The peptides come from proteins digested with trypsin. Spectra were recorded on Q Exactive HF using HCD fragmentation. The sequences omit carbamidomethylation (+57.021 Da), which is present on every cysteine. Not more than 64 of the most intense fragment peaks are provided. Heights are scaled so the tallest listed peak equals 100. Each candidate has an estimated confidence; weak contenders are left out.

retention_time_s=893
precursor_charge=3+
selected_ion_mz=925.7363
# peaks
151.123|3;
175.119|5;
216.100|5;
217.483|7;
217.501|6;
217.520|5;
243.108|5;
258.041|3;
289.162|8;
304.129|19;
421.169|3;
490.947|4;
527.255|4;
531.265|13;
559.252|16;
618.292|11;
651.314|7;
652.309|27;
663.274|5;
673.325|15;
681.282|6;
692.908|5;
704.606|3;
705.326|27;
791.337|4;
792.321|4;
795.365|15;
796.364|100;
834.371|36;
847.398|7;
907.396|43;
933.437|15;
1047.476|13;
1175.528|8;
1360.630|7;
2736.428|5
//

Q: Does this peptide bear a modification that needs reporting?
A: Nope.

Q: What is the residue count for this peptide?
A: The peptide is 26 residues long.

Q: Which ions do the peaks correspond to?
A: y1 +R 175.119, y3 +GG 289.162, y6 +GGQ 531.265, y7 +S 618.292, y8 +S 705.326, y9 +E 834.371, y10 +V 933.437, y11 +N 1047.476, y12 +Q 1175.528, y13++ +Q 652.309, y14 +G 1360.630, b2 +QS 216.100, b6 681.282, b6-H2O 663.274, b7-H2O 791.337, b7-NH3 792.321, int NQ 243.108

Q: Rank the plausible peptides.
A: QSSYSQQSYNNQGQQNVESSGGQGGR
Probability correct: 99%

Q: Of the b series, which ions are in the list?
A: b2 and b6.

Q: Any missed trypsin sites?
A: Count: 0.

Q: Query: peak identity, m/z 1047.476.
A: m/z 1047.476 is due to y11, that is, the last 11 residues (NVESSGGQGGR), charge 1+.

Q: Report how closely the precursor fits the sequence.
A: That is an error of -0.2 ppm, since the calculated m/z is 925.7365.